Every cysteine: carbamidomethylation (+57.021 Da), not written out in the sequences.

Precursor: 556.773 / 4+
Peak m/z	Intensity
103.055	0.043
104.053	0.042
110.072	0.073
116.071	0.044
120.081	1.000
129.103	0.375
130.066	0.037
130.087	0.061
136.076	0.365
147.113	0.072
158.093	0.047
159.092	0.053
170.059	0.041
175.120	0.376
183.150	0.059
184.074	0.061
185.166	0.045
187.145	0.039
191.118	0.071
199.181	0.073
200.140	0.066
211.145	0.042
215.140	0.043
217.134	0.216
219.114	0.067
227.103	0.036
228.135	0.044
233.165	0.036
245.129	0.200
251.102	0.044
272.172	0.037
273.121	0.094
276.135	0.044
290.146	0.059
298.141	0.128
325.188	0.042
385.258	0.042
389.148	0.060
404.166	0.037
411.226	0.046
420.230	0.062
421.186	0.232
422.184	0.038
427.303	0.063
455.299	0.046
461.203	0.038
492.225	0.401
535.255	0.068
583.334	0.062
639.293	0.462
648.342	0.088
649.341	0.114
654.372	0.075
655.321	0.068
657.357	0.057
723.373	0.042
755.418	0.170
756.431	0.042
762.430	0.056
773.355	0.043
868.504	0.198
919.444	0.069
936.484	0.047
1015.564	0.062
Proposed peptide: KVNISDFDKFDYIFAMDR
Confidence: 99%
Modifications: none
Theoretical neutral mass: 2223.0670 Da
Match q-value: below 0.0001
Source protein: Phosphotyrosine protein phosphatase (NCU09841, Q7S0H0)
Position in protein: 77-94
Taxon: Neurospora crassa
Precursor neutral mass: 2223.063 Da
Residues whose order the peaks leave open: K1-I4, S5-D6, F7-D8, K9-D11, Y12-I13
Peak assignments: 104.053 [M immonium], 120.081 [F immonium], 136.076 [Y immonium], 158.093 [y1-NH3], 175.120 [y1], 191.118 [int(FA-CO)], 200.140 [int(NI-CO)], 211.145 [b2-NH3], 219.114 [int(FA)], 228.135 [int(NI)], 273.121 [y2-NH3], 290.146 [y2], 325.188 [b3-NH3], 404.166 [y3-NH3], 421.186 [y3], 427.303 [a4], 455.299 [b4], 492.225 [y4], 639.293 [y5], 655.321 [b11^2], 657.357 [b6], 919.444 [b8]

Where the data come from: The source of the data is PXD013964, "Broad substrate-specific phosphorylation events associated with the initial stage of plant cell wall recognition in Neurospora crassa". Source species: Neurospora crassa. The proteins underwent trypsin digestion. Run on Q Exactive.